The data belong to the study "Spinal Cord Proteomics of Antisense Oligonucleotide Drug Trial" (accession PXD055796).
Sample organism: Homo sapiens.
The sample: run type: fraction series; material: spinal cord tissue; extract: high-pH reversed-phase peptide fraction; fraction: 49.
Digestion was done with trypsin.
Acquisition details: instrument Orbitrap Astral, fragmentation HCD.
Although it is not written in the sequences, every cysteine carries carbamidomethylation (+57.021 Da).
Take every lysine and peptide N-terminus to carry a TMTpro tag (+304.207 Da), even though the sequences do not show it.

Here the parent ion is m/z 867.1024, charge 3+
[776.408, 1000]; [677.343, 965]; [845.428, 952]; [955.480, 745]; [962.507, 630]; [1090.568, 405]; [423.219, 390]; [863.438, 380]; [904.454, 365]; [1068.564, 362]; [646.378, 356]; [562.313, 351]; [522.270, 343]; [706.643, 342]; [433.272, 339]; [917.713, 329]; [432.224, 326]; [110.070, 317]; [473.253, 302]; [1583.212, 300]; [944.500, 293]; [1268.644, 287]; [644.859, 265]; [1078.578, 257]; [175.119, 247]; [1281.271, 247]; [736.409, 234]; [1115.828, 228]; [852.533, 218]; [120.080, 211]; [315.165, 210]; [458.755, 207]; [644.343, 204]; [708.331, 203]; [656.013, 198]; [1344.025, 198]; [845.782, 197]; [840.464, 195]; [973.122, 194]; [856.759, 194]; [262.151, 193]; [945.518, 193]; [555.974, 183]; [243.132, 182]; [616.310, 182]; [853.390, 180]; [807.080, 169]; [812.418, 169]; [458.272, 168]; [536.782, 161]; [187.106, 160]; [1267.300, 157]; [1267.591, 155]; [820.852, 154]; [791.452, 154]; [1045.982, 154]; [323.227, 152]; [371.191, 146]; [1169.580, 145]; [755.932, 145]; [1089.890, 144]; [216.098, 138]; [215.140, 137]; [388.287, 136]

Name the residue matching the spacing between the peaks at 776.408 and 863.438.
Measured gap 87.030 versus residue mass 87.032: a match to serine (S).

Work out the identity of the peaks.
175.12 [y1 +R]; 262.15 [y2 +S]; 522.27 [y4 +M[Oxidation]L]; 708.33 [y6 +AD]; 1267.59 [y11]; 433.27 [b1 +Q]; 562.31 [b2 +E]; 677.34 [b3 +D]; 776.41 [b4 +V]; 863.44 [b5 +S]; 962.51 [b6 +V]; 1090.57 [b7 +Q]; 458.27 [y4-CH4SO]; 904.45 [y8-CH4SO]; 845.43 [b5-H2O]; 944.50 [b6-H2O]; 315.17 [internal SVQ]; 371.19 [internal QLE]

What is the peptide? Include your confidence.
QEDVSVQLEALDIM[Oxidation]ADM[Oxidation]LSR - high

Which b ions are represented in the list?
b1, b2, b3, b4, b5, b6 and b7.

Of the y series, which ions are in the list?
y1, y2, y4, y6 and y11.

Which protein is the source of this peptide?
Cullin-associated NEDD8-dissociated protein 1 (CAND1, Q86VP6), residues 145 to 164.